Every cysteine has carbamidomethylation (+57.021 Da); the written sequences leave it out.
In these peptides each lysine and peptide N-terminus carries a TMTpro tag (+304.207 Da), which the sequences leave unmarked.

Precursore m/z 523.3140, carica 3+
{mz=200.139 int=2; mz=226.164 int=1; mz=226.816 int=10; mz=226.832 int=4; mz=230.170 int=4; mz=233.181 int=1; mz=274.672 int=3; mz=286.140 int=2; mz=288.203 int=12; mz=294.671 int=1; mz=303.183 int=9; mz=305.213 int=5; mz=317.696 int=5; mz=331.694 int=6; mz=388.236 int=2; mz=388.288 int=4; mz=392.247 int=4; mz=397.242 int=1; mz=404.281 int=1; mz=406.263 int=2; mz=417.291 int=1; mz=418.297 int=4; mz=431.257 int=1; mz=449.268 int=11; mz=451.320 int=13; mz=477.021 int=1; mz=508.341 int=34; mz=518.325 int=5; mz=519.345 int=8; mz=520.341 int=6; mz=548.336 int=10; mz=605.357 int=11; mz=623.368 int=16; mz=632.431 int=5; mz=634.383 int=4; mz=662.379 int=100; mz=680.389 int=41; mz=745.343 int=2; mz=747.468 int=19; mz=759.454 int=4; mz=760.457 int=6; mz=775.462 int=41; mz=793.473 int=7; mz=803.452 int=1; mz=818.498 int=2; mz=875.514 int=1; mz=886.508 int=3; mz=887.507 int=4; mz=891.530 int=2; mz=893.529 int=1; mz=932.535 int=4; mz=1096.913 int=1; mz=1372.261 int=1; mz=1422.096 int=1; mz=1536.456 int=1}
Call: SGVGGILGDGK (0.99)
Mods: only the fixed ones
Chemical formula: C56[13C]14H120N14[15N]4O21
Mass error: -1.6 ppm
Matched intensity: 76%
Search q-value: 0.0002
Species: Bdellovibrio bacteriovorus
Order taken from the database: none
Peak annotations: y1++ = 226.16; internal LGD = 286.14; y3-H2O++ = 303.18; cleaved tag = 305.21; y4-H2O++ = 331.69; y5-H2O++ = 388.24; b1 = 392.25; y5++ = 397.24; b2-H2O = 431.26; b2 = 449.27; y1 = 451.32; y2 = 508.34; a3 = 520.34; b3 = 548.34; b4 = 605.36; y3 = 623.37; a5 = 634.38; b5 = 662.38; y4 = 680.39; a6 = 747.47; b6 = 775.46; y5 = 793.47

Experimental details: The sample analysed here came from Bdellovibrio bacteriovorus HD100. Sample conditions: strain: HD100 and K-12 MG1655; material: cell pellet; genotype: wild type; medium: Ca/HEPES buffer. Enzyme used for proteolysis: trypsin. For these measurements the instrument was Orbitrap Fusion Lumos.